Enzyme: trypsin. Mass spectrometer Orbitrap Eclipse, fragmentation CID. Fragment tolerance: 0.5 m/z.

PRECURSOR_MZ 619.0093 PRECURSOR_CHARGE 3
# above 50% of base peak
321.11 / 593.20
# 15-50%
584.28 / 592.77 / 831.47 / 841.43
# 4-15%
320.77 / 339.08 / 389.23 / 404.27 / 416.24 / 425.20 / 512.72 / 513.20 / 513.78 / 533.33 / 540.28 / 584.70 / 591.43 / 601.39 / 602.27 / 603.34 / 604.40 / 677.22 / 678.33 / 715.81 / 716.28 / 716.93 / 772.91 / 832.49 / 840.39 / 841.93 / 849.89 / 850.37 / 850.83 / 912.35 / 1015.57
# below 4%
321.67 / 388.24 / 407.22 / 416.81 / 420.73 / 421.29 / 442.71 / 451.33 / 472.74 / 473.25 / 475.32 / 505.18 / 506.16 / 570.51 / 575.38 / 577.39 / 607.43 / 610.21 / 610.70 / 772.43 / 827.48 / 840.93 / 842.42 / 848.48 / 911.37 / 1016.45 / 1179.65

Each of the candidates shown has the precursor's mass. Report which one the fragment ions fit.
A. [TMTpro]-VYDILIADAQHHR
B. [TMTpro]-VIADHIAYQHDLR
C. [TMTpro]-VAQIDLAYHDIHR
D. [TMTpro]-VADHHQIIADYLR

Final answer: C, [TMTpro]-VAQIDLAYHDIHR. Totals of matched b and y ions: 4 for A, 10 for B, 18 for C and 5 for D.

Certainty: 99%
Peaks accounted for: b5 (831.47) | b12^2 (841.43) | y8^2 (513.20) | y5 (677.22) | b5+i (832.49) | b3 (603.34) | y6 (840.39) | y4 (540.28) | y3 (425.20) | b10^2 (715.81) | b3+i (604.40) | b1 (404.27) | b7 (1015.57) | y7 (911.37) | b2 (475.32) | y3-H2O (407.22) | b7+i (1016.45) | b6^2 (472.74) | y6^2 (420.73) | a3 (575.38) | b11^2 (772.43)